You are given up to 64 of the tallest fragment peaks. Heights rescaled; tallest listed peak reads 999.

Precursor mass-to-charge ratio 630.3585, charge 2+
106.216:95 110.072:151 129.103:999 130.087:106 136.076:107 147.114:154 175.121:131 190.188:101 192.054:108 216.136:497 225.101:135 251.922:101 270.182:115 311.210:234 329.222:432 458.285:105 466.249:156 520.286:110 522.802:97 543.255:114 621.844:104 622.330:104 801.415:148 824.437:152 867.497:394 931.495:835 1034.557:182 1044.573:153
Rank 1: SKIPAM[+15.9949]VGALEK
Confidence: good, 90%
Alternative assignments: none in contention
Chemical formula: C55H98N14O17S; Calculated mass: 1258.6955 Da; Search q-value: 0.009; Precursor neutral mass: 1258.702 Da; Order not fixed by the main ion series: S1-K2, P4-E11
Labelled peaks:
y1-H2O	129.103
y1-NH3	130.087
y1	147.114
b2	216.136
b3-H2O	311.210
b3	329.222
y9^2+	466.249
y10^2+	522.802
prec-NH3^2+	621.844
y9-CH4SO	867.497
y9	931.495
y10	1044.573

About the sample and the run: Experimental condition: material: cells; genotype: wild type; treatment: electron donor: methanol; dose: 20 mM; medium: sulfate basal medium with cobalt and vitamin B12; time: mid-exponential phase. Digestion: trypsin. Instrument used: Orbitrap Exploris 480. Fragmentation used: HCD.